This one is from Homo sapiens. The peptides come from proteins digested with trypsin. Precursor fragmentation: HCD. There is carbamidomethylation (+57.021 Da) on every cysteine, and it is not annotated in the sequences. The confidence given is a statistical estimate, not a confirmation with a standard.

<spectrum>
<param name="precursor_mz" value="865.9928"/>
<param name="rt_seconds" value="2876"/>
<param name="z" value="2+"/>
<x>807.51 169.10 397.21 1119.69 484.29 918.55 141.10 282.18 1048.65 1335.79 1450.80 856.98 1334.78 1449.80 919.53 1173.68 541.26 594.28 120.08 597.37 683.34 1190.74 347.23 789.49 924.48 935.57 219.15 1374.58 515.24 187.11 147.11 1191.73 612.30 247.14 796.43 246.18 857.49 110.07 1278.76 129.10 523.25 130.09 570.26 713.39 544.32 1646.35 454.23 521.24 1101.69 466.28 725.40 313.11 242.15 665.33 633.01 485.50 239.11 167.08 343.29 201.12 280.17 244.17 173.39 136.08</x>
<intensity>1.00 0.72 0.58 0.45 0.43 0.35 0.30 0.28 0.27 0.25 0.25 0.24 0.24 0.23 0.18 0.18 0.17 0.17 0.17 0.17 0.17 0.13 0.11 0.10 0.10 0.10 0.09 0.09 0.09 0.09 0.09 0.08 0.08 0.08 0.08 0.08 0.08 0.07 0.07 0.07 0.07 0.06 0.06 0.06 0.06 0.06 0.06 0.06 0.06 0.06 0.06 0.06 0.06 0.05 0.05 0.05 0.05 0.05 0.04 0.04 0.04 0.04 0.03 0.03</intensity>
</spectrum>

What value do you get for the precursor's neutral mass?
Evaluating 2 × (m/z − 1.00728) gives 1729.971 Da.

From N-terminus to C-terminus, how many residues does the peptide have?
Residues: 17.

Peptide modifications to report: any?
Modifications to report: none.

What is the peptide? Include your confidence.
PALDGSAALQPLLHTVK - 99%

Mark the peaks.
imm. H 110.07
y1-H2O+ 129.10
y1-NH3+ 130.09
a2+ 141.10
y1+ 147.11
b2+ 169.10
int(TV) 201.12
int(HT) 239.11
int(LQ) 242.15
y2+ 246.18
b3+ 282.18
y3+ 347.23
b4+ 397.21
b5+ 454.23
y4-H2O+ 466.28
y4+ 484.29
b6-H2O+ 523.25
b6+ 541.26
b7-H2O+ 594.28
y5+ 597.37
b7+ 612.30
b8-H2O+ 665.33
b8+ 683.34
y14++ 725.40
y7-H2O+ 789.49
y7+ 807.51
prec-H2O++ 856.98
y8-NH3+ 918.55
b10+ 924.48
y8+ 935.57
y9+ 1048.65
y10-H2O+ 1101.69
y10+ 1119.69
y11+ 1190.74
y13+ 1334.78
y13+ isotope 1335.79
y14+ 1449.80
y14+ isotope 1450.80